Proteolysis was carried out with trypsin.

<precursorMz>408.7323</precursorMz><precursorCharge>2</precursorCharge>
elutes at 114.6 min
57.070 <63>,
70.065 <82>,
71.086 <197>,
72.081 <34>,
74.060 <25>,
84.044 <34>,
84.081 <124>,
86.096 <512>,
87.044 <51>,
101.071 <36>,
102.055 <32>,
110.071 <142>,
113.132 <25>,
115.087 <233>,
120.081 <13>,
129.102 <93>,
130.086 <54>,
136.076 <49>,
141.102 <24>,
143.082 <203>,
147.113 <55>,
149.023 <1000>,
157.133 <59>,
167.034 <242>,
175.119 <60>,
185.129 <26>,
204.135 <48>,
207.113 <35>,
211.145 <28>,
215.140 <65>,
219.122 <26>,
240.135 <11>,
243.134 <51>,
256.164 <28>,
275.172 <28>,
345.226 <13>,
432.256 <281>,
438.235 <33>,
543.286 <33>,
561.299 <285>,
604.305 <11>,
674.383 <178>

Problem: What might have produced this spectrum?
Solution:
- AALESAVR (prob. 0.99)

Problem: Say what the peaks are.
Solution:
175.119	y1
345.226	y3
432.256	y4
561.299	y5
674.383	y6
143.082	b2
256.164	b3
115.087	a2
157.133	int AL-28
185.129	int AL
215.140	int LE-28
243.134	int LE
72.081	imm(V)
84.044	imm(E-18)
86.096	imm(L/I)
102.055	imm(E)

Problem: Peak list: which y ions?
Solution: y1, y3, y4, y5 and y6.

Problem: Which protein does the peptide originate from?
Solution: Enoyl-[acyl-carrier-protein] reductase [NADH] FabI (fabI, O24990, Helicobacter pylori), residues 163 to 170.

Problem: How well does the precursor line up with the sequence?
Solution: m/z (calc) = 408.7323; error = -0.1 ppm.